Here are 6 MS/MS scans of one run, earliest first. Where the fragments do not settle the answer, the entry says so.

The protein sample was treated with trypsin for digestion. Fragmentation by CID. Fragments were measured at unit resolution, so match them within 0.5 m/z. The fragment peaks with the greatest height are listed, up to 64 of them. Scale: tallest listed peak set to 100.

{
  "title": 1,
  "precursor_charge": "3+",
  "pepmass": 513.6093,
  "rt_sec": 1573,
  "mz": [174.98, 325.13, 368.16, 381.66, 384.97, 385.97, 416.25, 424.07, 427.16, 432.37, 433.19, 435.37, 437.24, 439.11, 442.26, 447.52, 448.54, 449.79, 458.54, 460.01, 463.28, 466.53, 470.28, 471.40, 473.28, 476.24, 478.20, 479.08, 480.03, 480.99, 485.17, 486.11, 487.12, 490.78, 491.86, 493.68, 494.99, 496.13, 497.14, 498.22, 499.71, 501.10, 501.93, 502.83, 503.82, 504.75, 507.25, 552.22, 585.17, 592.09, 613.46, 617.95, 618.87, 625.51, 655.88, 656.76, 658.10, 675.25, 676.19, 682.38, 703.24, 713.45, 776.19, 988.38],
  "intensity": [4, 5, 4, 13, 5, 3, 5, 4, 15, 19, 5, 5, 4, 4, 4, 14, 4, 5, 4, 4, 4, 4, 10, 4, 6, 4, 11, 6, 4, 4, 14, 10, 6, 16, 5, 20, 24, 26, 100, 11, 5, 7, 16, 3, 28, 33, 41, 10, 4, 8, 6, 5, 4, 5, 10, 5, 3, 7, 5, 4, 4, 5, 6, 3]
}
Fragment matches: [(174.98, "y1 +R"), (675.25, "y6"), (776.19, "y7 +T"), (493.68, "y9 2+ +PL"), (655.88, "y12 2+ +PVQ"), (424.07, "b4"), (552.22, "b5 +Q"), (381.66, "b7 2+ +PL"), (432.37, "b8 2+ +T"), (507.25, "precursor-H2O 3+")]
Peptide call: RAPVQPLTGDQAER at M+1 [almost certain]
Monoisotopic mass: 1536.8009 Da; Intensity explained: 21%

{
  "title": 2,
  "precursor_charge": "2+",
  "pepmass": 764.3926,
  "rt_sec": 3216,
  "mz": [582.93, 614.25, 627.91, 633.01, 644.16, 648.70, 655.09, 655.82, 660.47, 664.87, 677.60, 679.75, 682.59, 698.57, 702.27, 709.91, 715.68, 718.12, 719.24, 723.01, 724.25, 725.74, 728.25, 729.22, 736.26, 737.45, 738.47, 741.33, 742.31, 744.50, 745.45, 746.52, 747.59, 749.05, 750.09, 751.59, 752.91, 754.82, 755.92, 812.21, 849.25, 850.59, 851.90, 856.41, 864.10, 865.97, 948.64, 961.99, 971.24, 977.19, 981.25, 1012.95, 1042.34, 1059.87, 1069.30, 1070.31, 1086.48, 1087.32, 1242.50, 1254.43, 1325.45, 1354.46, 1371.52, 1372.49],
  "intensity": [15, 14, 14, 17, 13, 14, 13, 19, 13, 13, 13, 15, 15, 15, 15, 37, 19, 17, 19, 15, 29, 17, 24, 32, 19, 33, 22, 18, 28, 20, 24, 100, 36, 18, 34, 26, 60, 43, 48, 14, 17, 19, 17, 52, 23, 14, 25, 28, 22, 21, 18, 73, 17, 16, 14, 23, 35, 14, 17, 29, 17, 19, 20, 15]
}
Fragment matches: [(1042.34, "y8"), (1242.50, "y10 +SI"), (1371.52, "y11 +E"), (736.26, "b6"), (849.25, "b7 +I"), (1254.43, "b10 +QYN"), (719.24, "b6-NH3"), (1372.49, "y11 M+1")]
Peptide call: RESIFCIQYNVR [more likely than not]

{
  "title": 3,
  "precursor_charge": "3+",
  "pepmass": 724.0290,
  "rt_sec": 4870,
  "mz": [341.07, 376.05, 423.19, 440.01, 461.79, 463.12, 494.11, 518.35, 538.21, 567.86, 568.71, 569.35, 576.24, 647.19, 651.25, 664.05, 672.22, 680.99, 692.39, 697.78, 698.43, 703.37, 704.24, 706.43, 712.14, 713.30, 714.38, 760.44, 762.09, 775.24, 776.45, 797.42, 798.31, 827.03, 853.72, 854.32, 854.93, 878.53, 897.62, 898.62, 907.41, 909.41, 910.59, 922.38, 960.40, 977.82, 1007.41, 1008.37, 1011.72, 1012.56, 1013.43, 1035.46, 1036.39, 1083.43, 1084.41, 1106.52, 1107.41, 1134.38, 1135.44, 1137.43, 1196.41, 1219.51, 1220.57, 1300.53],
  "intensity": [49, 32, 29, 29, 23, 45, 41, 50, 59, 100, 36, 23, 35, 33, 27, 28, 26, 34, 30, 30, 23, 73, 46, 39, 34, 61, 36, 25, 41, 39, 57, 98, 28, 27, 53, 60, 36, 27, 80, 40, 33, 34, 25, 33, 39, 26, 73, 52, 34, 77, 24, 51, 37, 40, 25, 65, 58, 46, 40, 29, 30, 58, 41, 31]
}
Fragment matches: [(376.05, "y3 +N(+0.98)NK"), (463.12, "y4 +S"), (576.24, "y5 +I"), (1134.38, "y10"), (567.86, "y10 2+"), (922.38, "b7"), (461.79, "b7 2+"), (1035.46, "b8 +L"), (797.42, "b13 2+"), (854.32, "b14 2+ +I"), (897.62, "b15 2+ +S"), (518.35, "b4 or b8 2+"), (647.19, "y6 or b5"), (697.78, "y12 2+ or b11 2+"), (762.09, "y13 2+ or b12 2+"), (775.24, "y7 or b6"), (1036.39, "b8 M+1"), (1135.44, "y10 M+1")]
Peptide call: KIEFEQFLPMMQAISN(+0.98)NK at M+1 [about even]; else KIEFEQFLPMMQ(+0.98)AISNN(+0.98)K [less likely]; else KIEFEQFLPMMQ(+0.98)AISN(+0.98)NK [less likely]

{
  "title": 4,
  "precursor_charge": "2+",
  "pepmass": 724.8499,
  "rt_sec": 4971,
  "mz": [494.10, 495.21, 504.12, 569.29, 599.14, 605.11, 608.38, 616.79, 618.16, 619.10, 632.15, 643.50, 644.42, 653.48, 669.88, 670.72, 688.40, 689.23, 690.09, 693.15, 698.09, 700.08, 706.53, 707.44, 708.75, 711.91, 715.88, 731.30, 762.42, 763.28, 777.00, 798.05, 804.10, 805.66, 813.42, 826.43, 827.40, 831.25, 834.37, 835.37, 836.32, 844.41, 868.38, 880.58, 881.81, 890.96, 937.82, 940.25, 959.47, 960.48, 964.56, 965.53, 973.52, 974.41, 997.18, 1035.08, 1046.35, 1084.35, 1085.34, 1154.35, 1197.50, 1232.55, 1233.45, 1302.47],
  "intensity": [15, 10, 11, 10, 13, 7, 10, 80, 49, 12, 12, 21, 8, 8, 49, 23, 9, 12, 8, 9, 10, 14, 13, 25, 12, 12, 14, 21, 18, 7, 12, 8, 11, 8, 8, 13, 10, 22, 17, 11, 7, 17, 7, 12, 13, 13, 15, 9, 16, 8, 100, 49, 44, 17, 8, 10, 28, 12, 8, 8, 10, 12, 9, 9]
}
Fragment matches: [(504.12, "y4"), (618.16, "y5 +N"), (731.30, "y6 +L"), (844.41, "y7 +L"), (959.47, "y8 +D"), (1046.35, "y9 +S"), (1232.55, "y10 +W"), (616.79, "y10 2+"), (605.11, "b5"), (831.25, "b7 +LL"), (1302.47, "b11"), (813.42, "b7-H2O"), (715.88, "precursor-H2O 2+"), (619.10, "y5 M+1"), (960.48, "y8 M+1"), (1233.45, "y10 M+1")]
Peptide call: SEWSDLLNDLQ(+0.98)K [more likely than not]; else SEWSDLLN(+0.98)DLQK [less likely]
The site of the modification is ambiguous.

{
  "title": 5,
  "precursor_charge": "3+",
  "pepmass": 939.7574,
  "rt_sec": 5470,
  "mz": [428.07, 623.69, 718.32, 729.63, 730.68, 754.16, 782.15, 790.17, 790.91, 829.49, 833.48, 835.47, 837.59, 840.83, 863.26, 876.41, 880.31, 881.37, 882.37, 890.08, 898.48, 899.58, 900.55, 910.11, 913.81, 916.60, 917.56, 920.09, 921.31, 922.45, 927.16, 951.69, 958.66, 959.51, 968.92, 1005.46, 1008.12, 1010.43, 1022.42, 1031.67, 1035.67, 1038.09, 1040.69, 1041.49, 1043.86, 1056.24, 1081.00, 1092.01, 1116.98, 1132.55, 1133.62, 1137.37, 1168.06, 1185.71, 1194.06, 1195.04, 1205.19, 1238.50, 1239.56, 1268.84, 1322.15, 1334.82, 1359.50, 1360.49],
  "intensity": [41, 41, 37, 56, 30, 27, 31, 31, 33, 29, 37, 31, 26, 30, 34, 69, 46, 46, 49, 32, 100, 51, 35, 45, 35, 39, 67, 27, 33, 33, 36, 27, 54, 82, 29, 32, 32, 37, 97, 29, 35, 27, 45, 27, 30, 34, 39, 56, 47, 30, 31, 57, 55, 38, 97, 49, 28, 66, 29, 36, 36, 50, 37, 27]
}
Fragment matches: [(1022.42, "y8"), (1137.37, "y9 +D"), (1238.50, "y10 +T"), (729.63, "y12 2+ +GY"), (959.51, "y16 2+"), (623.69, "b10 2+"), (1359.50, "b11 +L"), (790.17, "b13 2+ +GY"), (840.83, "b14 2+ +T"), (898.48, "b15 2+ +D"), (1322.15, "b22 2+"), (1239.56, "y10 M+1"), (1360.49, "b11 M+1")]
Peptide call: LDWSHNFTNMLGYTDPQ(+0.98)FTELMR [more likely than not]

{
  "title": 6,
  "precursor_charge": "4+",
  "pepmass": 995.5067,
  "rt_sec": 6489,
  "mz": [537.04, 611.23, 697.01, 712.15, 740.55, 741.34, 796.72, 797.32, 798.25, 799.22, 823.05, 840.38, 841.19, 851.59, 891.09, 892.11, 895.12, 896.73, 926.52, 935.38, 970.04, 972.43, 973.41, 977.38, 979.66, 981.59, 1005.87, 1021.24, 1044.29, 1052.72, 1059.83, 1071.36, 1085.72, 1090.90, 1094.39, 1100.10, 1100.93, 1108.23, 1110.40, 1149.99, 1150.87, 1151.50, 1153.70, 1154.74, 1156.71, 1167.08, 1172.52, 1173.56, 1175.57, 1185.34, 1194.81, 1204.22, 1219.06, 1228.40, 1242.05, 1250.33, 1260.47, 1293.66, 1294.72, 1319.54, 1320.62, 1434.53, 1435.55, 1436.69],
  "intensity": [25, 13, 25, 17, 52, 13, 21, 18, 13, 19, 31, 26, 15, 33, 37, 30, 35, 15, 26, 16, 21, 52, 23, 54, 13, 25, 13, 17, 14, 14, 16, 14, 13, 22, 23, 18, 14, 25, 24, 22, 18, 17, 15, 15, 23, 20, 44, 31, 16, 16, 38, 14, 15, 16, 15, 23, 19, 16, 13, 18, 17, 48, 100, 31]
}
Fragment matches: [(697.01, "y11 2+"), (740.55, "y12 2+ +S"), (891.09, "y15 2+ +TSL"), (926.52, "y16 2+ +A"), (977.38, "y17 2+ +T"), (1094.39, "y19 2+ +FS"), (896.73, "b15 2+"), (970.04, "b16 2+ +F"), (1149.99, "b20 2+"), (1250.33, "b22 2+ +SL"), (1293.66, "b23 2+ +S")]
Peptide call: LFDQFFGEHLLESDLFSTATSLSPFYLRPPSFLR at M+1 [highly likely]
Monoisotopic mass: 3977.0040 Da; Intensity explained: 21%